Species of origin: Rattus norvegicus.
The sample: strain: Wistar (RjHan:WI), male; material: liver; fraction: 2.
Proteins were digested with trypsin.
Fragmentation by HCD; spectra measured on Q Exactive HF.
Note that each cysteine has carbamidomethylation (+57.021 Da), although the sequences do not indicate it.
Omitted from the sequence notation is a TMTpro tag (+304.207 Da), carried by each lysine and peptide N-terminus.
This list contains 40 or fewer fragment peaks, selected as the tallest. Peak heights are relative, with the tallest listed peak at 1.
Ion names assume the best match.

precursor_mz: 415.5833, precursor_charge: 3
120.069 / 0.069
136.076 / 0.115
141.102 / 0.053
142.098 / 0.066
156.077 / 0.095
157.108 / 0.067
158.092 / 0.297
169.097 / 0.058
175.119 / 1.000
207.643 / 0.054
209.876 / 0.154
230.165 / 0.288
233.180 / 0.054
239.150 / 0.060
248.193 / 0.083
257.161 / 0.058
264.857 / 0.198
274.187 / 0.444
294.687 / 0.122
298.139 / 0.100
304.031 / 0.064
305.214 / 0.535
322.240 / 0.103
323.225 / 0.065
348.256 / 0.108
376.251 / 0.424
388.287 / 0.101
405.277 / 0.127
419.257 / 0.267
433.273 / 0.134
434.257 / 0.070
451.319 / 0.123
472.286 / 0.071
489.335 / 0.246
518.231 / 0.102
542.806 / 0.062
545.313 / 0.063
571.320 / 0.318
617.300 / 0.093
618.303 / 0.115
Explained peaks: y1 +R 175.119; y2 +V 274.187; y5 +PAE 571.320; b1 +N 419.257; y1-18 157.108; y1-17 158.092; y2-17 257.161; internal-PAE 298.139; tag ion 305.214
Sequence: NVRPAEVR
Confidence in the match: very likely, 95%
Lower-ranked matches: none close
Molecular formula: C47[13C]7H94N16[15N]2O15; Precursor mass error: -3.3 ppm; Backbone bonds with an ion: 4 of 7; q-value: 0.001; Protein's organism: Rattus norvegicus; Residues the ladder does not order: V2-R3, P4-E6